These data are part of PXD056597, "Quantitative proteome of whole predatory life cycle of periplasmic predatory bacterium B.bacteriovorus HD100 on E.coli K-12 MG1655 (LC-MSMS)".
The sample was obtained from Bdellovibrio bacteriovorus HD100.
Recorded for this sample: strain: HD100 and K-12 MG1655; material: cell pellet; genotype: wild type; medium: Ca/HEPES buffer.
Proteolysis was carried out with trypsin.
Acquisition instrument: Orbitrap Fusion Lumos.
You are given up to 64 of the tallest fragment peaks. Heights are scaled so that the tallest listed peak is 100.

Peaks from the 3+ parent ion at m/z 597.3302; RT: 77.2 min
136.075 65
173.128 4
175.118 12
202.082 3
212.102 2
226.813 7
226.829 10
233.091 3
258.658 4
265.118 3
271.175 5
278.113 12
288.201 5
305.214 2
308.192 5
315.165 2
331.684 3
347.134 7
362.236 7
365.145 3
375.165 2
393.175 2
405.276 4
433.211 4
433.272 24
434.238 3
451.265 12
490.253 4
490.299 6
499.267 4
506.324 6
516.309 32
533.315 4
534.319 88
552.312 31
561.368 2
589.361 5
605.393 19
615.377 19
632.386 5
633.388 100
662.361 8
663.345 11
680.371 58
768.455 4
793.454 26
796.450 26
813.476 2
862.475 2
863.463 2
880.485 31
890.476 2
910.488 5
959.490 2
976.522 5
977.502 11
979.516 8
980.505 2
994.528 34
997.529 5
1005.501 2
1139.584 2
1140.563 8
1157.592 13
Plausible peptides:
1. [+304.2071]-GATVYNSLQTYLR [99%]
PTMs: a TMTpro tag on the N-terminus | Elemental formula: C74[13C]7H129N19[15N]2O24 | Calculated monoisotopic mass: 1788.9695 Da | Precursor error: -0.4 ppm | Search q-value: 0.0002 | Species: Bdellovibrio bacteriovorus
Peak annotations:
175.118,y1
288.201,y2
451.265,y3
552.312,y4
680.371,y5
793.454,y6
880.485,y7
994.528,y8
1157.592,y9
362.236,b1
433.272,b2
534.319,b3
633.388,b4
796.450,b5
910.488,b6
997.529,b7
271.175,y2-NH3
434.238,y3-NH3
662.361,y5-H2O
663.345,y5-NH3
331.684,y5-H2O²⁺
862.475,y7-H2O
863.463,y7-NH3
976.522,y8-H2O
977.502,y8-NH3
1139.584,y9-H2O
1140.563,y9-NH3
516.309,b3-H2O
615.377,b4-H2O
979.516,b7-H2O
980.505,b7-NH3
405.276,a2
506.324,a3
605.393,a4
768.455,a5
202.082,int. NS
265.118,int. TY
278.113,int. YN
315.165,int. NSL
347.134,int. YNS-H2O
365.145,int. YNS
375.165,int. QTY-H2O
393.175,int. QTY
136.075,imm. Y
305.214,intact tag